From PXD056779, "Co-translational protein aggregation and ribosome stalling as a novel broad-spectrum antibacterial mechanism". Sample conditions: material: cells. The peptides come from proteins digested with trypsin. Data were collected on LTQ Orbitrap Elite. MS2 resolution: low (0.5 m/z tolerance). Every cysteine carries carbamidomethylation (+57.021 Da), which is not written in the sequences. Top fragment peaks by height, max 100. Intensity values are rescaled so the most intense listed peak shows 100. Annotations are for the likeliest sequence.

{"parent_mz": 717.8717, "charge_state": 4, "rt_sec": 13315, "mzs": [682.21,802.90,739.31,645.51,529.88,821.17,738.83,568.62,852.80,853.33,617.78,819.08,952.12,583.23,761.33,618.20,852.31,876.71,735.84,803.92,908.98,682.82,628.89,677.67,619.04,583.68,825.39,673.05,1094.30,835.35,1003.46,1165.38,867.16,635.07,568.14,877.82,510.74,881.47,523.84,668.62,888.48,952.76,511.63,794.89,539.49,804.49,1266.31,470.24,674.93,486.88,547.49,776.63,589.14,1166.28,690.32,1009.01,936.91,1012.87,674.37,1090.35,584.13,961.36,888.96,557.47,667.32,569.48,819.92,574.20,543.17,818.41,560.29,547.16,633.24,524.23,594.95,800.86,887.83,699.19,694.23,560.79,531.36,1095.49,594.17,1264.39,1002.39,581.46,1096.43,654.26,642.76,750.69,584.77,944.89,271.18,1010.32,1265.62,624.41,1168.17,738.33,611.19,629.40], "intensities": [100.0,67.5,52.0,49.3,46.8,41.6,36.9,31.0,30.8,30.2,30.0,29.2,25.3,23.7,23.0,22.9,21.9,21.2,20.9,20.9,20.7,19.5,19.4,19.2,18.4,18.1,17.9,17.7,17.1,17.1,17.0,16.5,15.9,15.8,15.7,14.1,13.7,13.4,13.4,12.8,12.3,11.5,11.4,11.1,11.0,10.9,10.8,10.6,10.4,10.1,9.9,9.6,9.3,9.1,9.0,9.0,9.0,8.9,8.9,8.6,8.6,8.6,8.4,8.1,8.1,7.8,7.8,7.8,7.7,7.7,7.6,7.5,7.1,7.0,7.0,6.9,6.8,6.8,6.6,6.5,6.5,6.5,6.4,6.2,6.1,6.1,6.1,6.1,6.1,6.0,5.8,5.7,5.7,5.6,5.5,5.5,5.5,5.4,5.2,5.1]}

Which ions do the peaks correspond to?
y11(2+) (617.78), y12(2+) (674.37), y13(2+) (739.31), y14(2+) (802.90), y15(2+) (852.80), y16(2+) (888.48), y17(2+) (952.12), y18(2+) (1009.01), y19(2+) (1090.35), y23(3+) (876.71), y24(3+) (908.98), b6 (543.17), b7 (690.32), b8 (853.33), b10 (1094.30), b11 (1165.38), b12 (1264.39), b14(2+) (761.33), b8-H2O (835.35), y10(2+) or y15(3+) (568.62), b10 iso1 (1095.49), b11 iso1 (1166.28)

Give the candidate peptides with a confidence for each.
* SGPGDEFYLQAVQELVDSALAHRIPR [0.99]